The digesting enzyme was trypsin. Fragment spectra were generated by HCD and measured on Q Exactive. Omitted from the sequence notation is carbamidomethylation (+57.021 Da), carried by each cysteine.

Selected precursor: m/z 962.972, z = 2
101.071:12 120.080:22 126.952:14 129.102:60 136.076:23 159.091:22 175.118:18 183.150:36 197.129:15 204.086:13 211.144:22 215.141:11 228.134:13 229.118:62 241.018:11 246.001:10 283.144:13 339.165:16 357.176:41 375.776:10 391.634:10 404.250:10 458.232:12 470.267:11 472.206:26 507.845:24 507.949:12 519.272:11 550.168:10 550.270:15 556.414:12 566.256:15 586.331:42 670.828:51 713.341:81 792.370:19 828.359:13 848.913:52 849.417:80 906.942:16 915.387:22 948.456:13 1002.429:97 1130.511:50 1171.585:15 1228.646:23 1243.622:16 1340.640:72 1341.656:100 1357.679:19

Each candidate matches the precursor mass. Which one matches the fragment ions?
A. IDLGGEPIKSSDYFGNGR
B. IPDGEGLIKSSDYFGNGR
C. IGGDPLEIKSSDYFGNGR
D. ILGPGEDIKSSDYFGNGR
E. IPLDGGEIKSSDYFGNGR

Result: A, IDLGGEPIKSSDYFGNGR. Ion types: b and y; matched: 13 for A, 9 for B, 10 for C, 8 for D and 9 for E.

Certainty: almost certain, 99%
Peak identities:
ion	m/z
Imm-F	120.08
Imm-Y	136.08
y_1	175.12
internal PI-CO	183.15
internal PI	211.14
internal LGG	228.13
b_2	229.12
internal LGGE	357.18
y_5	550.27
y_12(2+)	670.83
y_6	713.34
y_15(2+)	792.37
y_7	828.36
y_16(2+)	848.91
y_16(2+)+i	849.42
y_8	915.39
y_9	1002.43
y_10	1130.51
y_11	1243.62
y_12	1340.64
b_13-H2O	1357.68